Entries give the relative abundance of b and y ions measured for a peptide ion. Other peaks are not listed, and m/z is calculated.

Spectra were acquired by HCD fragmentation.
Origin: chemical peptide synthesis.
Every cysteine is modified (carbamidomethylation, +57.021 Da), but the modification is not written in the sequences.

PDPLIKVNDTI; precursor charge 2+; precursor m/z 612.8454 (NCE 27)
132.102	140	y1
213.087	679	b2
233.150	150	y2
310.140	40	b3
423.224	130	b4
462.219	40	y4
496.774	50	b9^2
506.806	999	y9^2
536.308	140	b5
547.298	110	b10^2
561.288	30	y5
564.319	50	y10^2
689.383	250	y6
763.471	50	b7
802.467	260	y7
915.551	100	y8
992.541	50	b9
1012.604	979	y9
1093.589	40	b10
1127.631	120	y10

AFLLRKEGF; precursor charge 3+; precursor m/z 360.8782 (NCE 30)
166.086	220	y1
219.113	70	b2
223.108	140	y2
375.219	180	y6^2
431.761	999	y7^2
480.245	50	y4
505.295	380	y8^2
636.346	150	y5
749.430	480	y6
862.515	170	y7

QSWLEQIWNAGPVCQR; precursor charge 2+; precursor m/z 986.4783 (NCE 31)
175.119	100	y1
216.098	90	b2
303.178	70	y2
402.177	280	b3
463.208	190	y3
515.261	70	b4
562.277	10	y4
644.304	100	b5
659.329	300	y5
716.351	609	y6
772.362	70	b6
787.388	370	y7
885.446	50	b7
901.431	500	y8
1087.510	999	y9
1200.594	320	y10
1328.653	230	y11
1457.695	190	y12
1570.779	80	y13

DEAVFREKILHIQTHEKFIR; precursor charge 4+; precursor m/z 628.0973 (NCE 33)
175.119	330	y1
245.077	889	b2
282.187	20	y4^2
288.203	50	y2
316.114	360	b3
346.708	40	y5^2
415.182	40	b4
415.238	90	y6^2
435.271	210	y3
436.911	260	y10^3
465.761	90	y7^2
474.605	120	y11^3
512.300	110	y12^3
529.791	60	y8^2
544.790	190	b9^2
554.998	50	y13^3
563.366	270	y4
586.333	410	y9^2
601.332	50	b10^2
649.674	60	b16^3
650.046	60	y15^3
654.862	639	y10^2
669.862	220	b11^2
692.409	270	y5
699.069	440	y16^3
711.404	360	y11^2
726.404	170	b12^2
732.092	460	y17^3
755.771	999	y18^3
767.946	100	y12^2
798.785	50	y19^3
829.468	130	y6
840.957	50	b14^2
847.394	40	b7
909.487	40	b15^2
930.516	150	y7
975.489	120	b8
1058.574	170	y8
1088.573	30	b9
1171.658	80	y9
1201.658	30	b10

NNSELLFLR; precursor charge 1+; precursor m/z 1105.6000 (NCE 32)
175.119	999	y1
229.093	260	b2
288.203	190	y2
316.125	150	b3
435.271	160	y3
445.168	629	b4
558.252	569	b5
661.440	749	y5
671.336	240	b6
818.404	190	b7
877.514	140	y7